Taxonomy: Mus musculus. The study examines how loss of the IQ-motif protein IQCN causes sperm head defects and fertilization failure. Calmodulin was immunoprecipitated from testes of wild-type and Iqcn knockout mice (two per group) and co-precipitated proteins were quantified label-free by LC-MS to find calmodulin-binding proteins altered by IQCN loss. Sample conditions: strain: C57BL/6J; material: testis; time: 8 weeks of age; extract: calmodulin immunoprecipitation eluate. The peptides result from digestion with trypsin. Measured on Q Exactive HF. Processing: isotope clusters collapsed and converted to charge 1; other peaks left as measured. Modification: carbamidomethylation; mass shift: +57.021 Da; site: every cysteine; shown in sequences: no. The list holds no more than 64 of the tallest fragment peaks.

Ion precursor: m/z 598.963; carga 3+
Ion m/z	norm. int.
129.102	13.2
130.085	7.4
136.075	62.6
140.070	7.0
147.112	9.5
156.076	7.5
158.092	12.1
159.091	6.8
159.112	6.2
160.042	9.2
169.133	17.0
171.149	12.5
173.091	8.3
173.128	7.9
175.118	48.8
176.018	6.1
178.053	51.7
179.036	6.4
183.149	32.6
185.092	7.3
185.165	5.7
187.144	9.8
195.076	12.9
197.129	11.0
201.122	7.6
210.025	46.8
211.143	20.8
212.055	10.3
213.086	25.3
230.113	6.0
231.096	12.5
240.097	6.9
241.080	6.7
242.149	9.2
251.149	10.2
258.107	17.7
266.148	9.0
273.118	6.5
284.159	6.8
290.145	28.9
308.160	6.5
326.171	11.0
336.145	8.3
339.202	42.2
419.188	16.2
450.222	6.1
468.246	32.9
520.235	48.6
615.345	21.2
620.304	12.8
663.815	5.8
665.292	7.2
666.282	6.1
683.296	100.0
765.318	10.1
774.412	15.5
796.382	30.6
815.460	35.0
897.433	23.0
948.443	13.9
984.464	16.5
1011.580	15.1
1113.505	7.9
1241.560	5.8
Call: ETIPLQESTLYTEDR
How sure: very high, 99%
Mods: none; Elemental formula: C77H123N19O30; Calculated mass: 1793.8683 Da; Backbone bonds with an ion: 11 of 14; Protein match: Palmitoyl-protein thioesterase 1 (Ppt1, O88531); Position in protein: 254-268; Protein's organism: Mus musculus; Neutral mass: 1793.867 Da; Order taken from the database: E1-T2, I3-L5
Marked peaks:
136.075: immonium Y
158.092: y1-NH3
175.118: y1
183.149: IP-CO internal
211.143: IP internal
213.086: b2-H2O
230.113: QE-CO internal
231.096: b2
240.097: QE-H2O internal
242.149: LQ internal
258.107: QE internal
273.118: y2-NH3
290.145: y2
326.171: b3-H2O
339.202: PLQ internal
419.188: y3
468.246: PLQE internal
520.235: y4
665.292: y5-H2O
683.296: y5
796.382: y6
897.433: y7
984.464: y8
1113.505: y9
1241.560: y10